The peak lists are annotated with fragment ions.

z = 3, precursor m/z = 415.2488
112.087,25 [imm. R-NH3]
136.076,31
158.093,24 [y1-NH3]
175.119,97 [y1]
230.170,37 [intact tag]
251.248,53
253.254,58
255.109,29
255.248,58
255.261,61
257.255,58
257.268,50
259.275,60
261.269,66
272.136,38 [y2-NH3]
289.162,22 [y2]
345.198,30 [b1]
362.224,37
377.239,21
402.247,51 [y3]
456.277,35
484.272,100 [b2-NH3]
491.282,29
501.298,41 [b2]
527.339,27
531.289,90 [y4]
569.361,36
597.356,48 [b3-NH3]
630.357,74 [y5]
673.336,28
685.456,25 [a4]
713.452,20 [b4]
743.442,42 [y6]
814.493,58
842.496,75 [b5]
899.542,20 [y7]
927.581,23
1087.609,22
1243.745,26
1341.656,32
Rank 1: [+229.1629]-DRLVELNR (99%)
Formula: C50[13C]4H95N16[15N]O16
Calculated mass: 1242.7247 Da
Error: -0.1 ppm
Explained intensity: 49%
Cleavages seen: 7 of 7
Measured neutral mass: 1242.725 Da
Residues whose order the peaks leave open: none

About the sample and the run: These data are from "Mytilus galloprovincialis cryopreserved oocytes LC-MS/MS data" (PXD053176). Sample from Mytilus galloprovincialis. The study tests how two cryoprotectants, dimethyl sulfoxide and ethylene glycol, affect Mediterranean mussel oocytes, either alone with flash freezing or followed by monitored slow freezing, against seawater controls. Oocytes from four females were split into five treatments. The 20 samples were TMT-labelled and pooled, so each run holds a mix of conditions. Recorded for this sample: material: oocytes; multiplexed conditions: seawater control, DMSO 1.5 M, ethylene glycol 1.5 M, each cryoprotectant with flash freezing or monitored slow freezing; fraction: 4. The sample was digested using trypsin. Instrument of acquisition: LTQ Orbitrap Elite.